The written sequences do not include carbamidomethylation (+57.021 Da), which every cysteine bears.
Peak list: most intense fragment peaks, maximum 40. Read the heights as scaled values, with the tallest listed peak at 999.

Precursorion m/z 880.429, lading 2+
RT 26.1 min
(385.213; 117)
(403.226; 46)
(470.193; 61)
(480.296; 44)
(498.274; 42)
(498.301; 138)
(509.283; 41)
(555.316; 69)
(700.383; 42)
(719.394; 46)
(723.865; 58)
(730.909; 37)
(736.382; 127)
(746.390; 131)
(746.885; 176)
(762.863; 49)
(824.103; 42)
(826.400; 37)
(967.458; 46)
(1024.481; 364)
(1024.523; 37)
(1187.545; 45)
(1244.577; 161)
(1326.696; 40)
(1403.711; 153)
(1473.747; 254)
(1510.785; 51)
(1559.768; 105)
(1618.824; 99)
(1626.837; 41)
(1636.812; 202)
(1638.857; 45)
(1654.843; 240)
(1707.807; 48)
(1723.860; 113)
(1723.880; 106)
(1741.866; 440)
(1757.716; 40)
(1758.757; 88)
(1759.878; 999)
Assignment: VTTTIGYGSPNKANSYS
Estimated probability: 90%
Modifications: none
Formula: C76H118N20O28
Theoretical neutral mass: 1758.8424 Da
Matched intensity: 66%
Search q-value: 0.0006
Neutral mass: 1758.843 Da
Order not fixed by the main ion series: V1-T2, S9-A13, N14-S15
Interpreted peaks:
385.213 b4-H2O
403.226 b4
470.193 y4
498.301 b5-H2O
555.316 b6-H2O
736.382 b7
746.390 b15++
746.885 b15++ isotope
967.458 y9
1024.481 y10
1187.545 y11
1244.577 y12
1473.747 b15-H2O
1559.768 y15
1626.837 a16
1636.812 b16-H2O
1654.843 b16
1759.878 parent

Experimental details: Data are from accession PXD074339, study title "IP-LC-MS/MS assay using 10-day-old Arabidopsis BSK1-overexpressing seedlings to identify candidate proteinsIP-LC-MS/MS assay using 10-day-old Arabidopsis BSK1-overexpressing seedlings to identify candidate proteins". Sampled organism(s): Arabidopsis thaliana. The sample: material: seedlings; time: 10 days; extract: anti-GFP immunoprecipitation. Protein cleavage by trypsin. Fragmentation was carried out by CID, with timsTOF Pro as the instrument.